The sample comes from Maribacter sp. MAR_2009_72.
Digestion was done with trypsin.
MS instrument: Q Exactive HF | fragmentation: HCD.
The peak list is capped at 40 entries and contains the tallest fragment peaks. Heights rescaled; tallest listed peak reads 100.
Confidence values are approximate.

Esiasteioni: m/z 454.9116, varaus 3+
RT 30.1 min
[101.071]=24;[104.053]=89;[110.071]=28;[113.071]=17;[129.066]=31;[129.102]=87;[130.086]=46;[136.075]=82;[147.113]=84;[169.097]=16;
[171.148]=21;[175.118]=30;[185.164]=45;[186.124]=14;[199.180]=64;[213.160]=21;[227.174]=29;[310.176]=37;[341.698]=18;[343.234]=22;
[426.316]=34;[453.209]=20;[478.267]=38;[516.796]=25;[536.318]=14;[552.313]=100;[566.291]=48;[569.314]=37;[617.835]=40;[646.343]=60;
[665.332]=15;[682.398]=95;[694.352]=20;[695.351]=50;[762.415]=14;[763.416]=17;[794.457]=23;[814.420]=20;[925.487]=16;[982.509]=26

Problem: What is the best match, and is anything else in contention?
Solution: AGMASRPTLPAYK
Certainty: very strong, 99%

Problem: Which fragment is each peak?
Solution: 101.07: a2 | 104.05: immonium M | 129.07: b2 | 129.10: y1-H2O | 130.09: y1-NH3 | 136.08: immonium Y | 147.11: y1 | 169.10: int PA | 310.18: y2 | 478.27: y4 | 516.80: y9++ | 552.31: y10++ | 617.84: y11++ | 646.34: y12++ | 982.51: b10